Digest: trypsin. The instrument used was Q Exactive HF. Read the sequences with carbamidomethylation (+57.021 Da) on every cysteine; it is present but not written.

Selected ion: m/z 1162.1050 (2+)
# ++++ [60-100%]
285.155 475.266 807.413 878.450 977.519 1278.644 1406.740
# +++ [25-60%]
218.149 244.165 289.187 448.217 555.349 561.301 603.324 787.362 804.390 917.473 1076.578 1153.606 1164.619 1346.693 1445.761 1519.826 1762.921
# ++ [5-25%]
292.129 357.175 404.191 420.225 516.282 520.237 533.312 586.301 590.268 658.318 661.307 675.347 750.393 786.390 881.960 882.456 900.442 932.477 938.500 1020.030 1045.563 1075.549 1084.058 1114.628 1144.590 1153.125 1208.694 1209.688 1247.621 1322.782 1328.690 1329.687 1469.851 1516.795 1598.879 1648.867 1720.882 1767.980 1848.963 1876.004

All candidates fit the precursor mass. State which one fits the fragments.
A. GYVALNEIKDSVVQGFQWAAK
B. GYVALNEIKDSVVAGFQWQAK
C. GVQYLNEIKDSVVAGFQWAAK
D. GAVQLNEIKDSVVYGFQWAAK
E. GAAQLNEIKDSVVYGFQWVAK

C, i.e. GVQYLNEIKDSVVAGFQWAAK. Matched b and y ions by option: 9 for A, 3 for B, 31 for C, 9 for D and 1 for E.

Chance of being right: 0.99
Assigned peaks: 218.15: y2 | 289.19: y3 | 475.27: y4 | 603.32: y5 | 750.39: y6 | 807.41: y7 | 878.45: y8 | 977.52: y9 | 1076.58: y10 | 1278.64: y12 | 1406.74: y13 | 1519.83: y14 | 1648.87: y15 | 1762.92: y16 | 881.96: y16²⁺ | 1876.00: y17 | 938.50: y17²⁺ | 1020.03: y18²⁺ | 1084.06: y19²⁺ | 285.16: b3 | 448.22: b4 | 561.30: b5 | 675.35: b6 | 804.39: b7 | 917.47: b8 | 1045.56: b9 | 1247.62: b11 | 1346.69: b12 | 1445.76: b13 | 1516.80: b14 | 1720.88: b16 | 586.30: y5-NH3 | 1075.55: y19-NH3²⁺ | 658.32: b6-NH3 | 787.36: b7-NH3 | 900.44: b8-NH3 | 1328.69: b12-H2O | 420.23: a4 | 292.13: int(QY) | 357.18: int(LNE) | 404.19: int(AGFQ) | 520.24: int(YLNE) | 882.46: y16²⁺ 13C | 1329.69: b12-H2O 13C